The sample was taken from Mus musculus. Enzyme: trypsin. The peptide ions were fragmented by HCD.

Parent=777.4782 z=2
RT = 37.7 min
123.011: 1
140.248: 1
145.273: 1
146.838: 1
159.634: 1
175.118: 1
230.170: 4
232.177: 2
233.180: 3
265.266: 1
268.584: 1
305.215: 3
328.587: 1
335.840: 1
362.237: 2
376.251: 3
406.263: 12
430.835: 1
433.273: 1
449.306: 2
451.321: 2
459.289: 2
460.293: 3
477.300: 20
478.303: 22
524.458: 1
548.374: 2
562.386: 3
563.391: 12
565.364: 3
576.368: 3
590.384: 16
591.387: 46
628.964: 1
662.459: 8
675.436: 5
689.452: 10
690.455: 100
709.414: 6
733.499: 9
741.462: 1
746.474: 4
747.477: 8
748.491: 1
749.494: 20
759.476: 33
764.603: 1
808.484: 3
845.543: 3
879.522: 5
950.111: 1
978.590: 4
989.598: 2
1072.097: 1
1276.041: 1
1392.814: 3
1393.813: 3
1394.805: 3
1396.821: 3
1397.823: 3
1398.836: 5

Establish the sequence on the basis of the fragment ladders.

The precursor sits at m/z 777.4782 with charge 2+, so the neutral mass is 1552.942 Da.

y ladder, read from the C-terminal end, beginning with water plus a proton (19.018):
y1 451.321: +432.303 = K(+304.21)
y? 565.364: +114.043 = possibly N, or G + G
y? 709.414: +144.050 = a mass that would fit G + S
y? 808.484: +99.070 = V
y? 879.522: +71.038 = A
y? 978.590: +99.068 = V
The gap from the last y ion to the whole peptide (MH+) is 575.36, which corresponds to a gap (residues unknown)

b series (read from the N-terminus; start 1.007, a proton):
b1 376.251: +375.244 = A with the terminal +304.21
b2 477.300: +101.049 = T
b3 576.368: +99.068 = V
b4 675.436: +99.068 = V
b5 746.474: +71.038 = A
b6 845.543: +99.069 = V
b8 989.598: +144.055 = a mass that would fit G + S
Going from the last b ion to the whole peptide (MH+ minus water): 546.34 = a mass that would fit K(+304.21) + N

Combined: [+304.2071]-ATVVAV[144.055][114.043]K[+304.2071]. These steps give only the mass of each gap.

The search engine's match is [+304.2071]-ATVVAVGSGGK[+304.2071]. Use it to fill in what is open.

GS accounts for the 144.055 gap (calc. 144.053).
GG accounts for the 114.043 gap (calc. 114.043).
The peptide's calculated mass is 1552.943 Da.

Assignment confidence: very high
Interpreted peaks:
* 305.215 = whole tag
* 376.251 = b1
* 449.306 = a2
* 451.321 = y1
* 459.289 = b2-H2O
* 477.300 = b2
* 548.374 = a3
* 565.364 = y3
* 576.368 = b3
* 675.436 = b4
* 709.414 = y5
* 746.474 = b5
* 808.484 = y6
* 845.543 = b6
* 879.522 = y7
* 978.590 = y8
* 989.598 = b8